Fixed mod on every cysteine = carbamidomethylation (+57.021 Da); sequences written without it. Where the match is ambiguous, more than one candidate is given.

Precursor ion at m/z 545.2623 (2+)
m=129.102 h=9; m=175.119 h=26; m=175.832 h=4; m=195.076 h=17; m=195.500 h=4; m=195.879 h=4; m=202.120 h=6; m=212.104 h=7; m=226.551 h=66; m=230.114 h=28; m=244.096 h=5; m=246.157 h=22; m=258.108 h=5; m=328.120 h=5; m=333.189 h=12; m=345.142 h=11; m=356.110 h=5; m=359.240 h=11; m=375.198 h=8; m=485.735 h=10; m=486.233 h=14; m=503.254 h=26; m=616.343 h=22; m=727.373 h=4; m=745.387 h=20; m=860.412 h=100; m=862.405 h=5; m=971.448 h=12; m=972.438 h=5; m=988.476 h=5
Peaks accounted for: 175.119 = y1, 246.157 = y2, 375.198 = y3, 503.254 = y4, 616.343 = y5, 745.387 = y6, 860.412 = y7, 988.476 = y8, 230.114 = b2, 345.142 = b3, 486.233 = y4-NH3, 727.373 = y6-H2O, 971.448 = y8-NH3, 485.735 = y8-H2O++, 212.104 = b2-H2O, 202.120 = a2, 244.096 = int(QD), 258.108 = int(QE)
Proposed sequence: TQDEIQEAR
Posterior probability: 99%
Modified residues: none
Mass error: +0.2 ppm
Matched intensity: 69%
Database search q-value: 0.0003
Precursor neutral mass: 1088.510 Da
Order not shown by the fragments: none

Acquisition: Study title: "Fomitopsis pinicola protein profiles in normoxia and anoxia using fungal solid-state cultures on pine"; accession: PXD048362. Species sampled: Fomitopsis pinicola. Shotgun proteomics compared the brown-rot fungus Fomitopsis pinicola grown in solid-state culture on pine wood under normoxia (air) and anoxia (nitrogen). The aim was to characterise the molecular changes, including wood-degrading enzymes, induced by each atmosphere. Proteins were cut into peptides with trypsin. Instrument | Orbitrap Exploris 480.